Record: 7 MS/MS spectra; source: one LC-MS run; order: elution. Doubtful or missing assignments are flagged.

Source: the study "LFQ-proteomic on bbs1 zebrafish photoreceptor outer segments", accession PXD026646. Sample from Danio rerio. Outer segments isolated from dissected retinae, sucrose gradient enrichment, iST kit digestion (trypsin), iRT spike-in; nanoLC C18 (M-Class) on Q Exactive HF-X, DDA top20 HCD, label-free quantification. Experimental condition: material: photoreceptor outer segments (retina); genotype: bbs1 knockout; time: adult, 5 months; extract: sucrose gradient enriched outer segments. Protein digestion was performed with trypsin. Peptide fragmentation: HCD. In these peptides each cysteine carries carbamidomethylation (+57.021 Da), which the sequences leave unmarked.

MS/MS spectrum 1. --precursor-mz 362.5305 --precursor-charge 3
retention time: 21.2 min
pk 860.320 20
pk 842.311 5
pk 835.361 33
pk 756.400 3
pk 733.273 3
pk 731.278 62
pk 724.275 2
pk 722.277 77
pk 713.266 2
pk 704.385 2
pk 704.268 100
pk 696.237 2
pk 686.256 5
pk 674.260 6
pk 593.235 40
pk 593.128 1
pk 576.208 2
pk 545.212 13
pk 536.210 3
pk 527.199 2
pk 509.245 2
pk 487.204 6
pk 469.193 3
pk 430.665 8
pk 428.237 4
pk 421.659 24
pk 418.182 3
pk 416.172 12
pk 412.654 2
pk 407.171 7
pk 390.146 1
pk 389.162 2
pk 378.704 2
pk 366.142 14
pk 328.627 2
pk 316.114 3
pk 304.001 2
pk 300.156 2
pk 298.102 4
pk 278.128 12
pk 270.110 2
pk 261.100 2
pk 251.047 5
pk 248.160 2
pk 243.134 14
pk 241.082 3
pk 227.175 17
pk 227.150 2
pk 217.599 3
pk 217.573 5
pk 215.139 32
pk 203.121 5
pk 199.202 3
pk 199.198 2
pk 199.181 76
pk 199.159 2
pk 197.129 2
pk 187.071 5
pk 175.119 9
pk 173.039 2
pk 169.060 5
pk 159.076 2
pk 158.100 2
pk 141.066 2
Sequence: unassigned

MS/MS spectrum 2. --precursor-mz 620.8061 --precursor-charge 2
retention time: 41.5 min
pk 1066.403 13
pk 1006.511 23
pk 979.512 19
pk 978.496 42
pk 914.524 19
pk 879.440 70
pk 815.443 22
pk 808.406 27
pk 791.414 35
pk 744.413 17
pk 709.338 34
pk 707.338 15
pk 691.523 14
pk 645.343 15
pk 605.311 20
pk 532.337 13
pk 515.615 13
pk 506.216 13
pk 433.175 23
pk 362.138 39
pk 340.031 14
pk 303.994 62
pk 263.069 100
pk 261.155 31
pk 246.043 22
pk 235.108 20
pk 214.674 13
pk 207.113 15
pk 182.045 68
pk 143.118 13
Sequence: FSSQSVSELEK, leaning, 70%
What each peak is:
207.113: a2
235.108: b2
433.175: b4-NH3
605.311: y5
791.414: y7
1006.511: y9
Apparently also in the isolation window: DM[+15.9949]VAVM[+15.9949]MAVNK/2 at m/z 620.79, with y2 261.155, b2 263.069, b3 362.138, y6 709.338, y7 808.406, y8 879.440

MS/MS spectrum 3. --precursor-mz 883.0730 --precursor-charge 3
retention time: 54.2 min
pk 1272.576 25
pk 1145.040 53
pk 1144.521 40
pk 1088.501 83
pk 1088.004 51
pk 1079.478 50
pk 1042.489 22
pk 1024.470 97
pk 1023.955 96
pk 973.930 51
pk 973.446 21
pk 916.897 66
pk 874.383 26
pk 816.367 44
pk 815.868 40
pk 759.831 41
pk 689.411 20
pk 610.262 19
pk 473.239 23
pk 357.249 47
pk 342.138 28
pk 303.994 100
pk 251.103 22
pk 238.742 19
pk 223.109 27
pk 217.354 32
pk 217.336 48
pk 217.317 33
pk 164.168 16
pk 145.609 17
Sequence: SGSQLQTLSDLPEREDGEGQESER, fairly confident, 90%
Explained intensity: 43% | Bonds covered: 6 of 23 | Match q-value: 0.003
What each peak is:
342.138: b4-H2O
473.239: b5
815.868: y14++
816.367: y14++ isotope
916.897: y16++
973.446: y17++
1023.955: y18++
1079.478: y19-NH3++
1088.004: y19++
1088.501: y19++ isotope
1144.521: y20++

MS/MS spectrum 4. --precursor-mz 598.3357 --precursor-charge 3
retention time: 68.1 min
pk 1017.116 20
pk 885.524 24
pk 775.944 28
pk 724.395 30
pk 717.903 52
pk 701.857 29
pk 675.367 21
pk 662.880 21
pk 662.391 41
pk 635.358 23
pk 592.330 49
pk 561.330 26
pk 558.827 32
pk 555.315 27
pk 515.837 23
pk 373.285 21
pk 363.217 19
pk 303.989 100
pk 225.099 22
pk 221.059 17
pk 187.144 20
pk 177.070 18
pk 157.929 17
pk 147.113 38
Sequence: QNVQTLSHAQVVDILK, leaning, 70%
What each peak is:
147.113: y1
187.144: y3++
225.099: b2-H2O
373.285: y3
555.315: y10++
592.330: precursor-H2O+++
662.391: y12++
701.857: b13-H2O++
717.903: y13-NH3++
775.944: y14++
885.524: y8

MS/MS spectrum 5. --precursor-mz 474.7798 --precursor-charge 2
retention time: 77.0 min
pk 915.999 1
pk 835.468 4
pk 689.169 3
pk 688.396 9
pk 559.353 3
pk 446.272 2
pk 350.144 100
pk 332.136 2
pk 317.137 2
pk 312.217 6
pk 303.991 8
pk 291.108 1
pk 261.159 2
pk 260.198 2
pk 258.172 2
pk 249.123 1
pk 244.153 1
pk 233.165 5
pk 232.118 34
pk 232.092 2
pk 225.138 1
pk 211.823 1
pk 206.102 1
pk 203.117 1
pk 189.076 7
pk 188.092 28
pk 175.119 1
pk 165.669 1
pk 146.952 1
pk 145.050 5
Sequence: IFELSALR, fairly confident, 90%
Explained intensity: 11% | Bonds covered: 5 of 7 | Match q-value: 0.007
What each peak is:
175.119: y1
233.165: a2
261.159: b2
446.272: y4
559.353: y5
688.396: y6
835.468: y7

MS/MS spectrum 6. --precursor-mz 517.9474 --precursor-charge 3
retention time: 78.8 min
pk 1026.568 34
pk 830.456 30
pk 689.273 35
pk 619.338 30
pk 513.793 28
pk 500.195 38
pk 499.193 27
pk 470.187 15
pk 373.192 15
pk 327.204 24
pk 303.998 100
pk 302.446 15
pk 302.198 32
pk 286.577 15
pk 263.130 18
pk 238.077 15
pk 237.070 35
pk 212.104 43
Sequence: NSIPNPVLELYHR, leaning, 80%
What each peak is:
513.793: y8++
619.338: y10++
830.456: y6
1026.568: y8

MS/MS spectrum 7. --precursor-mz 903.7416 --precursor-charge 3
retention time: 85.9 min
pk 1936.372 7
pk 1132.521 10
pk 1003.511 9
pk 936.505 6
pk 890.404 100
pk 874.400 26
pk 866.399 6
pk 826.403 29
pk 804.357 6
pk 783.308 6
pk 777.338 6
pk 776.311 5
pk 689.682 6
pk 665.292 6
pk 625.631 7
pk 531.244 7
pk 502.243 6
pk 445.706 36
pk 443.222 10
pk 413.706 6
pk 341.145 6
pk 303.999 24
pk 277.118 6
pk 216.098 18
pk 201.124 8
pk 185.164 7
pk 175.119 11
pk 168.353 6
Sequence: NTLNPYYNESFSFEIPQDQM[+15.9949]QK, fairly confident, 90%
Explained intensity: 64% | Bonds covered: 7 of 21 | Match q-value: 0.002
What each peak is:
216.098: b2
277.118: int FE
341.145: int PQD
413.706: y7-CH4SO++
443.222: b4
445.706: y7++
502.243: y8++
665.292: y5
776.311: y6-NH3
826.403: y7-CH4SO
866.399: b7
890.404: y7
1132.521: y9